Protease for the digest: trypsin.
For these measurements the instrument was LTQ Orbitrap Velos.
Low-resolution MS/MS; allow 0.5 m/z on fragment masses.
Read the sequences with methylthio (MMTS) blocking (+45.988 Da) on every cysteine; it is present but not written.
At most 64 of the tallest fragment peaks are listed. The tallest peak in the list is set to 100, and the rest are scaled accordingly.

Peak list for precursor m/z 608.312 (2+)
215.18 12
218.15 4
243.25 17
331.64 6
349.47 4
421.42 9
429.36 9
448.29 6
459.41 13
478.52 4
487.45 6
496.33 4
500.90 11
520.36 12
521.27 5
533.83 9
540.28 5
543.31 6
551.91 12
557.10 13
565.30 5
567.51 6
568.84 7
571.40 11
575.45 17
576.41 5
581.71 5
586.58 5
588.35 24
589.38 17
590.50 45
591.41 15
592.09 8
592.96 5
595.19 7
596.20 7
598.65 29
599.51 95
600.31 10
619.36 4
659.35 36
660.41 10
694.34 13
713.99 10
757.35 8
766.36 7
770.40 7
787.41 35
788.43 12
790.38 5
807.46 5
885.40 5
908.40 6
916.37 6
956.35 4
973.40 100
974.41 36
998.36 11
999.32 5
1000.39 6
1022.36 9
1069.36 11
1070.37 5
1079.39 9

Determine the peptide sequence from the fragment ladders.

The precursor appears at m/z 608.312 with charge 2+; its neutral mass is 1214.609 Da.

With water plus a proton (19.018) as the starting point, the y ladder from the C-terminus reads:
y2 218.15: +199.13 = a mass that would fit A + K/Q
y4 459.41: +241.26 = a mass that would fit K/Q + L/I
y5 588.35: +128.94 = E
y6 659.35: +71.00 = A
y7 787.41: +128.06 = K/Q
y8 916.37: +128.96 = E
y9 973.40: +57.03 = G
Delta (MH+ - last y): 242.22 = a mass that would fit E + L/I, or K/Q + N

b ladder, read from the N-terminal end, beginning with a proton (1.007):
b2 243.25: +242.24 = a mass that would fit E + L/I, or K/Q + N
b? 429.36: +186.11 = a mass that would fit W, or A + D, or E + G, or S + V
b? 557.10: +127.74 = K/Q
b? 757.35: +200.25 = a mass that would fit A + E, or L/I + S, or T + V
b? 885.40: +128.05 = K/Q
b? 998.36: +112.96 = L/I
b? 1069.36: +71.00 = A
Taking water and the last b ion from MH+ leaves 128.25 = K/Q

Reading, N- to C-terminus: [242.24]GE(K/Q)AE(K/Q)LA(K/Q) (unresolved stretches are given as masses). Mass does not tell L from I, so L stands for either.

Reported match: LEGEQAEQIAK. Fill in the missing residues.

242.24: LE, 242.127 by calculation
Total: 1214.614 Da calculated, 1214.609 Da from the precursor.

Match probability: 0.99
Explained peaks:
y2 +AK	218.15
y4 +QI	459.41
y5 +E	588.35
y6 +A	659.35
y7 +Q	787.41
y8 +E	916.37
y9 +G	973.40
y9++	487.45
y10++ +E	551.91
b2 +LE	243.25
b4 +GE	429.36
b5 +Q	557.10
b7 +AE	757.35
b8 +Q	885.40
b9 +I	998.36
b10 +A	1069.36
y7-NH3	770.40
y9-NH3	956.35
b5-NH3	540.28
a2	215.18
prec-H2O++	599.51
y6 iso1	660.41
y7 iso1	788.43
y9 iso1	974.41
b9 iso1	999.32
b10 iso1	1070.37